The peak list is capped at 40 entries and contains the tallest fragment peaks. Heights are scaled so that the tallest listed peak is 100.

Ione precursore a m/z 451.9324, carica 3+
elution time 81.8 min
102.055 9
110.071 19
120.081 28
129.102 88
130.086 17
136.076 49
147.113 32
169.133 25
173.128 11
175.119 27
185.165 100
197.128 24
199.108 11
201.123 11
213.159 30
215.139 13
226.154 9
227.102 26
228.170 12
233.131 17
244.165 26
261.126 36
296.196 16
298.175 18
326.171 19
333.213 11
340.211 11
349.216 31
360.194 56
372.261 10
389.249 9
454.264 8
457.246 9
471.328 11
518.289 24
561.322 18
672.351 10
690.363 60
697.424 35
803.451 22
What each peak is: 147.113 y1+ | 244.165 y2+ | 372.261 y3+ | 471.328 y4+ | 697.424 y6+ | 349.216 y6++ | 261.126 b2+ | 360.194 b3+ | 457.246 b4+ | 129.102 y1-H2O+ | 130.086 y1-NH3+ | 226.154 y2-H2O+ | 340.211 y6-H2O++ | 197.128 b2-CH4SO+ | 296.196 b3-CH4SO+ | 233.131 a2+ | 298.175 PVT internal | 326.171 PEV internal | 454.264 PEVK internal | 102.055 Imm-E
Plausible peptides:
- M(+15.99)LVPVTPEVKPK: 0.99
Modifications: oxidation on M1
Elemental formula: C62H108N14O17S
Share of listed intensity explained: 48%
From protein: High mobility group nucleosome-binding domain-containing protein 5 (HMGN5, P82970)
Position in protein: 26-37
Taxon: Homo sapiens
Stretches of unproven order: M1-L2, V5-T6, P7-E8

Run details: Taxon: Homo sapiens. Spectra were acquired by HCD fragmentation.